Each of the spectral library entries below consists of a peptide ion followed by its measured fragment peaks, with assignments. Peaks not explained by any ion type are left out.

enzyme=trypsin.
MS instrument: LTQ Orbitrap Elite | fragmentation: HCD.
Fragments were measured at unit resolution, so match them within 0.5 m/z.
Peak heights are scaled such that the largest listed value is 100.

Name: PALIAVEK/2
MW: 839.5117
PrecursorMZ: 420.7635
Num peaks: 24
129.11 28 y1-18
141.09 96 a2
147.15 38 y1
169.09 100 b2
254.19 3 a3
258.14 33 y2-18
276.13 30 y2
282.17 49 b3
375.26 28 y3
376.23 4 y3 M+1
395.34 13 b4
396.24 2 b4 M+1
438.32 10 a5
446.29 44 y4
447.28 9 y4 M+1
466.30 26 b5
467.30 6 b5 M+1
559.35 41 y5
560.36 10 y5 M+1
565.46 7 b6
672.48 70 y6
673.42 28 y6 M+1
743.47 81 y7
744.51 29 y7 M+1
Match confidence: secure

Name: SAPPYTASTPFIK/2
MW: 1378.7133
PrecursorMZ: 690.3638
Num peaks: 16
129.10 5 y1-18
147.12 6 y1
260.24 3 y2
504.34 6 y4
505.19 2 y4 M+1
553.84 3 y10-18^2
562.98 8 y10^2
611.58 100 y11^2
763.57 4 y7
764.48 1 y7 M+1
864.53 6 y8
865.55 2 y8 M+1
1027.61 3 y9
1028.67 2 y9 M+1
1124.67 10 y10
1125.69 4 y10 M+1
Match confidence: secure

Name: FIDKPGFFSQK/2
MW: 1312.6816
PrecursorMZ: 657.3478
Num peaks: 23
147.14 17 y1
233.18 73 a2
258.16 13 y2-17
261.10 13 b2
275.16 5 y2
362.27 16 y3
376.15 14 b3
377.20 3 b3 M+1
469.82 11 y8^2
509.28 13 y4
527.54 26 y9^2
713.44 16 y6
714.55 3 y6 M+1
792.48 5 y7-18
805.49 4 b7
810.49 100 y7
811.50 32 y7 M+1
938.49 11 y8
952.64 6 b8
1021.49 6 b9-18
1053.59 47 y9
1054.57 17 y9 M+1
1166.67 5 y10
Match confidence: secure